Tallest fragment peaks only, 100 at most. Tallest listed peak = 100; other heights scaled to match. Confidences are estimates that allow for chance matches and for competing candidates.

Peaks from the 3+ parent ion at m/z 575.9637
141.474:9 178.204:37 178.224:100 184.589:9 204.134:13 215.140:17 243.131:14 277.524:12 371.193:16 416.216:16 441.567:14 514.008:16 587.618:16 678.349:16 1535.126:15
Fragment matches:
y2	204.134
a2	215.140
b2	243.131
b3	371.193
y4	416.216
y12(2+)	678.349
Assignment: LEQIAAEQK(gg)ANPDGK
Assignment confidence: probable
Error: -0.0 ppm; Matched intensity: 29%; Bond coverage: 4 of 14; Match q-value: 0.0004; Protein: RNA-binding protein Raly (RALY, Q9UKM9); Organism: Homo sapiens

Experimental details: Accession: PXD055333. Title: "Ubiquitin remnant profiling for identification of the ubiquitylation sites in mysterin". The material is from Homo sapiens. Protease used: trypsin. Tandem mass spectra were obtained on Orbitrap Fusion Lumos by means of HCD fragmentation.